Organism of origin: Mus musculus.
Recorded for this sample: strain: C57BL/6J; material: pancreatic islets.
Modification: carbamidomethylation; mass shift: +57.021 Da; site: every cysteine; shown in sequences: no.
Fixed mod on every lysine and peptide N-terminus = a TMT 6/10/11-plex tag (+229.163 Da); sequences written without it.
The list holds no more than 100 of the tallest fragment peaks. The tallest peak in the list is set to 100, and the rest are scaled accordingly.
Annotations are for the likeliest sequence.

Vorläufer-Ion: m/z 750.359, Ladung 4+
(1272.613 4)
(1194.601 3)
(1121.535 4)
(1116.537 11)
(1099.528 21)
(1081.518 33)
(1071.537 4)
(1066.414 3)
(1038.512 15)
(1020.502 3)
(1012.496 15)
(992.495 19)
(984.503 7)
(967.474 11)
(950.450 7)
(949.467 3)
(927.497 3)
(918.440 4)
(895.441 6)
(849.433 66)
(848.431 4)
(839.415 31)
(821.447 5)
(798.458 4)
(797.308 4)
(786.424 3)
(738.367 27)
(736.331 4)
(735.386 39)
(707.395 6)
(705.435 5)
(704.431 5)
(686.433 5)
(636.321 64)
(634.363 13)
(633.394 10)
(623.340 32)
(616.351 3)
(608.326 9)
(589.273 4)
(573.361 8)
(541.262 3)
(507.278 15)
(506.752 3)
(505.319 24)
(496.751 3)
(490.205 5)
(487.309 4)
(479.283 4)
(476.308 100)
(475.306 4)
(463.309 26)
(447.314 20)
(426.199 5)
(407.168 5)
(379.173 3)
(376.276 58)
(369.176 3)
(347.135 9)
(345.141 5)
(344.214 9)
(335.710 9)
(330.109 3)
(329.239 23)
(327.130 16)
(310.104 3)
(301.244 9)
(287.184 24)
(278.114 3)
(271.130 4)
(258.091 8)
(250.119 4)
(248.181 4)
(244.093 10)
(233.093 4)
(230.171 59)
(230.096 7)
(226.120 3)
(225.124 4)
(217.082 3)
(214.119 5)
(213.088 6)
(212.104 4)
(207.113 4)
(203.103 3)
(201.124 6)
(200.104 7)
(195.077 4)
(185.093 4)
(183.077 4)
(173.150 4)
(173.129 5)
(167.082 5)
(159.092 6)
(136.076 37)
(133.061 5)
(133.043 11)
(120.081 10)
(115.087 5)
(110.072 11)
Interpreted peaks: 376.276 y1, 505.319 y2, 634.363 y3, 895.441 y5, 992.495 y6, 496.751 y6++, 1121.535 y7, 329.239 b1, 476.308 b2, 573.361 b3, 927.497 b6, 1272.613 b9, 487.309 y2-H2O, 616.351 y3-H2O, 301.244 a1, 110.072 imm(H), 120.081 imm(F), 133.043 imm(C(cam)), 230.171 whole tag
Putative IDs: {"VFPPPCCANPGNHTVEPCTEEK": "fairly confident"}
PTMs: only the fixed ones
Taxon: Mus musculus
Neutral mass: 2997.407 Da
Order not shown by the fragments: P4-C6, C7-N9, P10-V15, C18-T19